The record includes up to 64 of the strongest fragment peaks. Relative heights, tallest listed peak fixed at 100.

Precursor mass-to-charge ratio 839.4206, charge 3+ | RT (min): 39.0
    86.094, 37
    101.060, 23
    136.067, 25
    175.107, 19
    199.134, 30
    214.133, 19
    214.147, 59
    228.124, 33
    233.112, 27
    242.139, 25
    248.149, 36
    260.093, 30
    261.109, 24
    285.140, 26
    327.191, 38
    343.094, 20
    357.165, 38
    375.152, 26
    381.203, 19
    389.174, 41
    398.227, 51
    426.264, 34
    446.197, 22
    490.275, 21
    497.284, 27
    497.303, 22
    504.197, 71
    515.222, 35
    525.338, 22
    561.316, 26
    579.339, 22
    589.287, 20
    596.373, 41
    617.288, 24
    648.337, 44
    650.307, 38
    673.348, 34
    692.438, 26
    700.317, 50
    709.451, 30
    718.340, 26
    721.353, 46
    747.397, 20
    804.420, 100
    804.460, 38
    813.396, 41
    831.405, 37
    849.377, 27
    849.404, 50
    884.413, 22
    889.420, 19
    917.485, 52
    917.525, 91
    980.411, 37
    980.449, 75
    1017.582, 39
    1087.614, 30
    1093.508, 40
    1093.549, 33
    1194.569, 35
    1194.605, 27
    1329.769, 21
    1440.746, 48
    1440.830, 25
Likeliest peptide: [+57.0215]-ALDGTPNYANLGANAVLGVSMALAR, less likely
Annotated peaks: 86.094 is imm(L/I) | 561.316 is y5+ | 889.420 is b8+ | 917.525 is y9+ | 1087.614 is y11+ | 1194.605 is y24++

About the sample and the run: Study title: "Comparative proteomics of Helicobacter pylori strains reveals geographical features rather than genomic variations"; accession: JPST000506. Recorded for this sample: organism: Helicobacter pylori. For digestion, trypsin was used.